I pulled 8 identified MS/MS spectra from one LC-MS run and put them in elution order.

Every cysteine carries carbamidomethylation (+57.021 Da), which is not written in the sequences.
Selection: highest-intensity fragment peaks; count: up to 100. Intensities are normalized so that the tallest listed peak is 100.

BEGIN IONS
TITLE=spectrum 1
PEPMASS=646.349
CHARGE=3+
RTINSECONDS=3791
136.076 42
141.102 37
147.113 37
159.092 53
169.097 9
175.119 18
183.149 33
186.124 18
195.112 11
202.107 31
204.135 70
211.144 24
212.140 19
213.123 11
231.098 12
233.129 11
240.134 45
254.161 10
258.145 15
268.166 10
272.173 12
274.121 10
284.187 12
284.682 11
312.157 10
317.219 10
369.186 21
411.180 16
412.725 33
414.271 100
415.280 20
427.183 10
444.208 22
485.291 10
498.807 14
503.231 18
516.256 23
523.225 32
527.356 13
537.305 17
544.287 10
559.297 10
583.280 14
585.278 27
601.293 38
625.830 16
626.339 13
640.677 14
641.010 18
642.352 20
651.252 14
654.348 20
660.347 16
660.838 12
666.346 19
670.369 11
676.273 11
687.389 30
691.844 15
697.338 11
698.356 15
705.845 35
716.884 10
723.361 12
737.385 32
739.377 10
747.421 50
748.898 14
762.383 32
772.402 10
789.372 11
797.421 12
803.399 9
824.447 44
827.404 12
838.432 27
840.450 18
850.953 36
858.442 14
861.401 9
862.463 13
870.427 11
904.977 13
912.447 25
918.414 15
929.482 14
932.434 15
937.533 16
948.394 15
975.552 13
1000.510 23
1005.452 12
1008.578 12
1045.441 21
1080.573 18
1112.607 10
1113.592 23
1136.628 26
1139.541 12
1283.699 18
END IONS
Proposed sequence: KEGEPLFGAALHCIPLGK, 99%
Calculated monoisotopic mass: 1936.0241 Da
Fragment matches: 147.113 is y1; 204.135 is y2; 317.219 is y3; 414.271 is y4; 527.356 is y5; 687.389 is y6; 824.447 is y7; 412.725 is y7²⁺; 937.533 is y8; 1008.578 is y9; 1136.628 is y11; 1283.699 is y12; 642.352 is y12²⁺; 747.421 is y14²⁺; 840.450 is y16²⁺; 904.977 is y17²⁺; 258.145 is b2; 444.208 is b4; 654.348 is b6; 858.442 is b8; 929.482 is b9; 1000.510 is b10; 1113.592 is b11; 625.830 is b12²⁺; 705.845 is b13²⁺; 762.383 is b14²⁺; 186.124 is y2-H2O; 670.369 is y6-NH3; 240.134 is b2-H2O; 427.183 is b4-NH3; 912.447 is b9-NH3; 697.338 is b13-NH3²⁺; 640.677 is p-NH3³⁺; 183.149 is int. PL-CO; 211.144 is int. PL; 268.166 is int. PLG; 274.121 is int. CI; 411.180 is int. LHC; 641.010 is p-NH3³⁺+i

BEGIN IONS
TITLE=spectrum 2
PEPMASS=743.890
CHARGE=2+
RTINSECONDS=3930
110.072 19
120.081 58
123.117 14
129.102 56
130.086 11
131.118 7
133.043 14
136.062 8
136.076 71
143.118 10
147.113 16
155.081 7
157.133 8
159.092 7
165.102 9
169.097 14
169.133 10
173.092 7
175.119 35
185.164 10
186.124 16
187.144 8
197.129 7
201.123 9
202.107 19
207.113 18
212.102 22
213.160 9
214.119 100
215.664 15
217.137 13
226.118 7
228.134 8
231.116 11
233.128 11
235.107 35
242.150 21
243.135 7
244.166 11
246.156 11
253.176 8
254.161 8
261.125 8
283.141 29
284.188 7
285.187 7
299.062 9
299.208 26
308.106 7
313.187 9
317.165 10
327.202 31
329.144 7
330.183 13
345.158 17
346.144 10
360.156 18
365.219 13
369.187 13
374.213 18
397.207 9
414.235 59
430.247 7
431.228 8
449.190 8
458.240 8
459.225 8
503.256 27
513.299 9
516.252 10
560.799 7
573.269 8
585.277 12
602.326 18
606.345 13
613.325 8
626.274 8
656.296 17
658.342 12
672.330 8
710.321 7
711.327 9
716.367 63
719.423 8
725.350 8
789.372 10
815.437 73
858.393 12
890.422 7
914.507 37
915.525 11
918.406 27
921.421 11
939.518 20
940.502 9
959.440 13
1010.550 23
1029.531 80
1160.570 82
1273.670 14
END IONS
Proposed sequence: GGVIMDVVNVEQAR, 99%
Calculated monoisotopic mass: 1485.7610 Da
Fragment matches: 175.119 is y1; 246.156 is y2; 374.213 is y3; 503.256 is y4; 602.326 is y5; 716.367 is y6; 815.437 is y7; 914.507 is y8; 1029.531 is y9; 1160.570 is y10; 1273.670 is y11; 214.119 is b3; 327.202 is b4; 458.240 is b5; 573.269 is b6; 672.330 is b7; 186.124 is a3; 299.208 is a4; 430.247 is a5; 313.187 is int. VVN; 329.144 is int. EQA; 346.144 is int. MDV; 360.156 is int. IMD; 459.225 is int. VIMD

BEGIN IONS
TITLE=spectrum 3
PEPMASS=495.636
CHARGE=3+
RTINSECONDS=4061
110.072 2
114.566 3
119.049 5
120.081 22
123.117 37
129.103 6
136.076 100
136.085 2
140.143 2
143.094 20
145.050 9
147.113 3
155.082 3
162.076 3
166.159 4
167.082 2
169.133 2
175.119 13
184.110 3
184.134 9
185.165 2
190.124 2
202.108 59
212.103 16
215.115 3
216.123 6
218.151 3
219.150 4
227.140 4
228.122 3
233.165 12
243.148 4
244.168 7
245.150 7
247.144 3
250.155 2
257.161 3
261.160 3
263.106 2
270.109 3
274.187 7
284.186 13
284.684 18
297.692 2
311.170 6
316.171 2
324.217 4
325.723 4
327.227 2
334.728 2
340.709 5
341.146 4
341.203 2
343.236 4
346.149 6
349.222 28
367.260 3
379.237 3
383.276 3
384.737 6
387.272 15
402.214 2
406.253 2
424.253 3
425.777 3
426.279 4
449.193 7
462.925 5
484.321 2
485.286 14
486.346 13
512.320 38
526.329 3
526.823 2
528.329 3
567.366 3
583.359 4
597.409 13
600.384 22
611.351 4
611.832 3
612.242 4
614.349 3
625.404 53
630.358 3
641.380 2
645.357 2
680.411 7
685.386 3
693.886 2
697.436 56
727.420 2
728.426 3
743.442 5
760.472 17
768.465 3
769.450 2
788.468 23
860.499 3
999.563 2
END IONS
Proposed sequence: RLLELYPNVLVR, 99%
Calculated monoisotopic mass: 1483.8875 Da
Fragment matches: 175.119 is y1; 274.187 is y2; 387.272 is y3; 600.384 is y5; 697.436 is y6; 349.222 is y6²⁺; 860.499 is y7; 383.276 is b3; 512.320 is b4; 625.404 is b5; 788.468 is b6; 999.563 is b8; 257.161 is y2-NH3; 583.359 is y5-NH3; 680.411 is y6-NH3; 340.709 is y6-NH3²⁺; 484.321 is a4; 597.409 is a5; 760.472 is a6; 184.110 is int. PN-CO; 212.103 is int. PN; 311.170 is int. PNV; 424.253 is int. PNVL; 136.076 is imm Y

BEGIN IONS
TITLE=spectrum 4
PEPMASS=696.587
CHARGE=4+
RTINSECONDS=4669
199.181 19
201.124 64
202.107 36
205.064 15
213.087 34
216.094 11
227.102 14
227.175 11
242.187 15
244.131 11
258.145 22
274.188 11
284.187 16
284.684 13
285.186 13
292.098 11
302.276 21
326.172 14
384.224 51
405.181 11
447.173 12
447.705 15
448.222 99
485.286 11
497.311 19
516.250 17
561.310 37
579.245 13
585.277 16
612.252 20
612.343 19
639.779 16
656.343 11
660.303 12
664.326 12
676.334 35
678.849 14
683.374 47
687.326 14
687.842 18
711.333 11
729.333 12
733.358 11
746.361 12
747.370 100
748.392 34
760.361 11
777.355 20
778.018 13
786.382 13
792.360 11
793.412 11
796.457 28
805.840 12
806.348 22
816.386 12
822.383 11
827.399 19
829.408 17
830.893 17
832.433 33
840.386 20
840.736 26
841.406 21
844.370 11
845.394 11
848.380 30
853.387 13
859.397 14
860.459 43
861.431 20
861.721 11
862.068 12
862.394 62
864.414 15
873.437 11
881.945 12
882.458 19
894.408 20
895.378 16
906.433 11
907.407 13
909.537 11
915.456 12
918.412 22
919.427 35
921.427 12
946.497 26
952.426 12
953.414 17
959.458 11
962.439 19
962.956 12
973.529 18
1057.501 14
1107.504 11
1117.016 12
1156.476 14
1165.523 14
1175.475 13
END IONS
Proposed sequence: SLGM(+15.99)SLDFHETKDGFELIADLPGM(+15.99)K, 90%
Calculated monoisotopic mass: 2782.3194 Da
Fragment matches: 448.222 is y4; 561.310 is y5; 676.334 is y6; 747.370 is y7; 860.459 is y8; 973.529 is y9; 201.124 is b2; 258.145 is b3; 405.181 is b4; 962.439 is b17²⁺; 384.224 is y4-CH4SO; 497.311 is y5-CH4SO; 683.374 is y7-CH4SO; 796.457 is y8-CH4SO; 909.537 is y9-CH4SO; 292.098 is int. GM(+15.99)S; 326.172 is int. DLP

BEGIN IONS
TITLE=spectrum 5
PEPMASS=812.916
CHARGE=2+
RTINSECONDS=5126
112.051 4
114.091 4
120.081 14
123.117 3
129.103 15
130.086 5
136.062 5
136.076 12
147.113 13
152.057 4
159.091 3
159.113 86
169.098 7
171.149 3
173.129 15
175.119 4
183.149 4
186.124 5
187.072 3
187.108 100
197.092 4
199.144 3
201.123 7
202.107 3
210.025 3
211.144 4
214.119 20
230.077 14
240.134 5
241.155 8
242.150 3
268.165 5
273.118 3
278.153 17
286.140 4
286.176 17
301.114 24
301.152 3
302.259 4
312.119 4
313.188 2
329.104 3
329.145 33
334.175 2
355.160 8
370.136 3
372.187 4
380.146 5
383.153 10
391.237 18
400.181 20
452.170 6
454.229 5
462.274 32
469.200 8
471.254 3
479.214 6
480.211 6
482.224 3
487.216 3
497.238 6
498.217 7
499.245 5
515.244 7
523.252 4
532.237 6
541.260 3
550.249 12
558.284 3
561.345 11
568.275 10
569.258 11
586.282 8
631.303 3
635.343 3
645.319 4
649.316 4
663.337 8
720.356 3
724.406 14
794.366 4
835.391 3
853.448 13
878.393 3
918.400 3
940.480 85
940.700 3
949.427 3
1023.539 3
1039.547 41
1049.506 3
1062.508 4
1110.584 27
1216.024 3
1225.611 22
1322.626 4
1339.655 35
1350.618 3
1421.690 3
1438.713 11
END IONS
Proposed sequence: SVVNDAVSEYVALMK, 99%
Calculated monoisotopic mass: 1623.8178 Da
Fragment matches: 147.113 is y1; 278.153 is y2; 391.237 is y3; 462.274 is y4; 561.345 is y5; 724.406 is y6; 853.448 is y7; 940.480 is y8; 1039.547 is y9; 1110.584 is y10; 1225.611 is y11; 1339.655 is y12; 1438.713 is y13; 187.108 is b2; 286.176 is b3; 515.244 is b5; 586.282 is b6; 129.103 is y1-H2O; 130.086 is y1-NH3; 1322.626 is y12-NH3; 1421.690 is y13-NH3; 169.098 is b2-H2O; 268.165 is b3-H2O; 497.238 is b5-H2O; 498.217 is b5-NH3; 568.275 is b6-H2O; 569.258 is b6-NH3; 159.113 is a2; 558.284 is a6; 171.149 is int. VV-CO; 186.124 is int. VN-CO; 187.072 is int. DA; 199.144 is int. VV; 214.119 is int. VN; 230.077 is int. ND; 286.140 is int. DAV; 301.114 is int. NDA; 313.188 is int. VVN; 329.145 is int. VND; 334.175 is int. YVA; 380.146 is int. SEY; 400.181 is int. VNDA; 479.214 is int. VSEY; 136.076 is imm Y

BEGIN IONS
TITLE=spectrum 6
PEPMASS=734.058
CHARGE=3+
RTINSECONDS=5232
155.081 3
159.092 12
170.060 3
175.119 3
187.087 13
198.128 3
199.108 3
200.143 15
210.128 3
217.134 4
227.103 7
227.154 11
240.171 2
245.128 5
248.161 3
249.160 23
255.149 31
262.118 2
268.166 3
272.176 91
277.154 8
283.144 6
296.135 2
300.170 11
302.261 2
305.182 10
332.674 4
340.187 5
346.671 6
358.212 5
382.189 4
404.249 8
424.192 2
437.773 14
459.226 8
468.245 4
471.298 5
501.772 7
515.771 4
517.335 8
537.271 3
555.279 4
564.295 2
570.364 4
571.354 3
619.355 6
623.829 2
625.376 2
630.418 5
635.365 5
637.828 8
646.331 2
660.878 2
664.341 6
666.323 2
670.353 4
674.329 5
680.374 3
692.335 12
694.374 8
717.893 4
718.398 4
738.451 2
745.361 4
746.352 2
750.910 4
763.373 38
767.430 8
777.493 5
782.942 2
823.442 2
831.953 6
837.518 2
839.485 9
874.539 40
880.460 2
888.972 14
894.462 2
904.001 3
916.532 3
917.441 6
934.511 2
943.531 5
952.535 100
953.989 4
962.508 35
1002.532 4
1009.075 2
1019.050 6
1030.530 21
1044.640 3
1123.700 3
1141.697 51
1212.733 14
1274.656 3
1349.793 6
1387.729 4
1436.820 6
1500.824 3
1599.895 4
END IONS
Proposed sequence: YLFNEVNTRFPSLPFSLR, 90%
Calculated monoisotopic mass: 2199.1477 Da
Fragment matches: 175.119 is y1; 619.355 is y5; 916.532 is y8; 660.878 is y11²⁺; 717.893 is y12²⁺; 767.430 is y13²⁺; 831.953 is y14²⁺; 888.972 is y15²⁺; 962.508 is y16²⁺; 1019.050 is y17²⁺; 277.154 is b2; 358.212 is y3-NH3; 823.442 is y14-NH3²⁺; 880.460 is y15-NH3²⁺; 953.989 is y16-NH3²⁺; 249.160 is a2; 718.398 is y12²⁺+i

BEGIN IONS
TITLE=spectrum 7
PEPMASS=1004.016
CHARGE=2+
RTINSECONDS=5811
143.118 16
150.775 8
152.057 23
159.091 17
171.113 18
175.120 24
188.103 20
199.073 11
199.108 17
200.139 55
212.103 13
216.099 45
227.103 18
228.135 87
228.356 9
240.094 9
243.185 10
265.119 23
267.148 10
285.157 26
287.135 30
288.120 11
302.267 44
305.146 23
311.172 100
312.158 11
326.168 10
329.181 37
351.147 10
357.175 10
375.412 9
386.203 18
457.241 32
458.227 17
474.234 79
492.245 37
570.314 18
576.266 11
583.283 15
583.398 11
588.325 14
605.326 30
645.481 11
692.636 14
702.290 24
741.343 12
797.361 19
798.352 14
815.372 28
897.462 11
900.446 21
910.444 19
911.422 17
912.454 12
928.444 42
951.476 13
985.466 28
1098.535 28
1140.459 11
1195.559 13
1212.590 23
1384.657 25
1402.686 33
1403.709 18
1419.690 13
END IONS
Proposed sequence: NITYLPTGGGSNMLLGLNTA, 90%
Calculated monoisotopic mass: 2006.0143 Da
Fragment matches: 305.146 is y3; 588.325 is y6; 1402.686 is y15; 228.135 is b2; 329.181 is b3; 492.245 is b4; 605.326 is b5; 1419.690 is b14; 287.135 is y3-H2O; 288.120 is y3-NH3; 457.241 is y5-H2O; 458.227 is y5-NH3; 570.314 is y6-H2O; 311.172 is b3-H2O; 312.158 is b3-NH3; 474.234 is b4-H2O; 900.446 is b9-NH3; 200.139 is a2; 143.118 is int. LG-CO; 171.113 is int. LG; 188.103 is int. NT-CO; 199.108 is int. PT; 216.099 is int. NT; 265.119 is int. TY; 285.157 is int. GLN; 386.203 is int. GLNT

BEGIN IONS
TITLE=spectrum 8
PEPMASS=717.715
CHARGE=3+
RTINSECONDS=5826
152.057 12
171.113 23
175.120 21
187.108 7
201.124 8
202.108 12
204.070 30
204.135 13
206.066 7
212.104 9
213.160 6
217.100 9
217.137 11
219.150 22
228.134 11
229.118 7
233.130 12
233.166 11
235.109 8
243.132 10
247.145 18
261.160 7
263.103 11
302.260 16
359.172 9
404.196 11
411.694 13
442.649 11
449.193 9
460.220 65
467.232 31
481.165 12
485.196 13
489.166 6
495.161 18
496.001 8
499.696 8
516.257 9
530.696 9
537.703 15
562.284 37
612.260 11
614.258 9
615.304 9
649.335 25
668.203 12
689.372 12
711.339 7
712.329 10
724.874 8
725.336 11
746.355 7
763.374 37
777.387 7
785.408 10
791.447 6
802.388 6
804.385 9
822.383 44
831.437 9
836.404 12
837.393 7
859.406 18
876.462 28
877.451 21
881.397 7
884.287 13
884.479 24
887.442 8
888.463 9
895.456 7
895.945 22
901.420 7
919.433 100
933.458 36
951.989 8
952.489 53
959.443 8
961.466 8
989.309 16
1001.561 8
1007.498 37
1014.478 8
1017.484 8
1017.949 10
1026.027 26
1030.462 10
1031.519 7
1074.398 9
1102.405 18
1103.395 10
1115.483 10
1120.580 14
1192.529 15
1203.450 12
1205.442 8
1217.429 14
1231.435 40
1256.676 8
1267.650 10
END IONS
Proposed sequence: AVVGSSLGNVFLMLNSPNFGK, 99%
Calculated monoisotopic mass: 2150.1194 Da
Fragment matches: 204.135 is y2; 233.130 is y4²⁺; 649.335 is y6; 763.374 is y7; 876.462 is y8; 1007.498 is y9; 1120.580 is y10; 1267.650 is y11; 171.113 is b2; 785.408 is b9; 884.479 is b10; 187.108 is y2-NH3; 746.355 is y7-NH3

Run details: The sample material stems from Ectocarpus siliculosus. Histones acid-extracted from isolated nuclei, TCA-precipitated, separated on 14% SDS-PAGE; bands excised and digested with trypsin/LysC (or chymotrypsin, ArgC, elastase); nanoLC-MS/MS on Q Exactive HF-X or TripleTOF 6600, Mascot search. Sample conditions: strain: Ec32; material: histones from isolated nuclei; extract: acid-extracted histones, SDS-PAGE gel band, protease digest. enzyme=trypsin. Acquired on Q Exactive HF-X with HCD.